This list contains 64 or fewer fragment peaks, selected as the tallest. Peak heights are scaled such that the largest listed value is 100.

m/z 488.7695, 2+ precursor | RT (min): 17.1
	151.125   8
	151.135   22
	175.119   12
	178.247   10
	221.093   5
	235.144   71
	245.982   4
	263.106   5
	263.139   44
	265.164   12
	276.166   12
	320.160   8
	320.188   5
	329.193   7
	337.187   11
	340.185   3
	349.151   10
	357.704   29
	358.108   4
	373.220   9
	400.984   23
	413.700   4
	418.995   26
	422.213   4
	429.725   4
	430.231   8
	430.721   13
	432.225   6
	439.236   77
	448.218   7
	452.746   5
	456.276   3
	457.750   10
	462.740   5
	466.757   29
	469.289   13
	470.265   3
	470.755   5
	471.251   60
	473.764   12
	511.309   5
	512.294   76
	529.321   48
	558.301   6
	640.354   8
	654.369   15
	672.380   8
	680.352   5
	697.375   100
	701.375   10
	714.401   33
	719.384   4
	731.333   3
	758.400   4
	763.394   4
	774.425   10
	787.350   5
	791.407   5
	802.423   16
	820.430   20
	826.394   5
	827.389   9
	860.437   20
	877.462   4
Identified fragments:
- 175.119: y1
- 276.166: y2
- 529.321: y4
- 265.164: y4++
- 329.193: y5++
- 714.401: y6
- 357.704: y6++
- 877.462: y7
- 439.236: y7++
- 263.139: b2
- 320.160: b3
- 448.218: b4
- 701.375: b6
- 802.423: b7
- 511.309: y4-H2O
- 512.294: y4-NH3
- 640.354: y5-NH3
- 320.188: y5-H2O++
- 697.375: y6-NH3
- 860.437: y7-NH3
- 430.231: y7-H2O++
- 430.721: y7-NH3++
- 235.144: a2
- 774.425: a7
- 221.093: int. YG
- 349.151: int. YGQ
Candidates, best first:
- VYGQPRTR, 0.99
Formula: C42H69N15O12
Precursor error: -0.6 ppm
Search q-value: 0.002

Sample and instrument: The sample derives from Homo sapiens. Sample conditions: material: CD34-enriched hematopoietic progenitor cells from mobilized blood; clinical group: benign (no hematological malignancy); extract: HLA class I peptides (W6/32 immunoaffinity); method: nano-LC-MS/MS, Orbitrap Fusion Lumos, CID, positive. Protease treatment was omitted before the peptides were measured. Frag. method: CID.